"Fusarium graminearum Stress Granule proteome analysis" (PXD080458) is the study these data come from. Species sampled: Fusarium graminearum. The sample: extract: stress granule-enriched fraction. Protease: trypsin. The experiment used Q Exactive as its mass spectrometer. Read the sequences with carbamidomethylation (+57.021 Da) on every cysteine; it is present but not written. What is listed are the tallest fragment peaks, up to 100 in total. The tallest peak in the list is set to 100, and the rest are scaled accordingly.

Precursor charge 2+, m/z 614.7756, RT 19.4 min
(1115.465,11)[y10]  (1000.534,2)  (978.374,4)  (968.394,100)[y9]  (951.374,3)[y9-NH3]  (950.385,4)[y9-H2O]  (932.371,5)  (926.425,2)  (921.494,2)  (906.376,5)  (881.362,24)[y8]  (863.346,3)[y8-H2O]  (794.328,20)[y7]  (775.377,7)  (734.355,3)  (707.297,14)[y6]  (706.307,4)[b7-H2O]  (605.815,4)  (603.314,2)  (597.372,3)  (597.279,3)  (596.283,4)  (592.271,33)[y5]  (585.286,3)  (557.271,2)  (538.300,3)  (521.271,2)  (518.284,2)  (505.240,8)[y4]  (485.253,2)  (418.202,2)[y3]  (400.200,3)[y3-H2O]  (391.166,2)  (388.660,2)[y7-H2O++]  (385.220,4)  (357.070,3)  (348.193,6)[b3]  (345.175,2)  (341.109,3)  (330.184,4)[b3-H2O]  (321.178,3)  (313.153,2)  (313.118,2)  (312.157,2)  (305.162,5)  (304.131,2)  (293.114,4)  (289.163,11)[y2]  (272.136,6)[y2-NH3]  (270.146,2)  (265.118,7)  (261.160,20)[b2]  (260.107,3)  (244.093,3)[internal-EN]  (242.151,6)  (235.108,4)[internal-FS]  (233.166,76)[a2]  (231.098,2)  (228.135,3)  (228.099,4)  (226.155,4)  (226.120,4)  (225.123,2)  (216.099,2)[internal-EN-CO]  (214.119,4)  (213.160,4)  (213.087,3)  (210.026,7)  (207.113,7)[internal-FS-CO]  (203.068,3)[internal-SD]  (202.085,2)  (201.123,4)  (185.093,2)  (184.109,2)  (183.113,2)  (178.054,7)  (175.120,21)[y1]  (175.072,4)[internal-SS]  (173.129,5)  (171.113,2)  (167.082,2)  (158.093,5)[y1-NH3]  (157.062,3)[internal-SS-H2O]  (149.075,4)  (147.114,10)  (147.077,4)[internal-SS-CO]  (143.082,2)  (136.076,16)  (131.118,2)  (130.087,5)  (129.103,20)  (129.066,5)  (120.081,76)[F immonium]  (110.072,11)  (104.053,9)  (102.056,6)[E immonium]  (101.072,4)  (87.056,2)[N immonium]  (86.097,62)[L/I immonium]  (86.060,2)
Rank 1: LFSSSDSSENR
Confidence: high
Modifications: none
Theoretical neutral mass: 1227.5368 Da
Precursor error: -0.1 ppm
Intensity explained: 68%
Cleavages seen: 10 of 10
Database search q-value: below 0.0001
Organism: Gibberella zeae
Precursor neutral mass: 1227.537 Da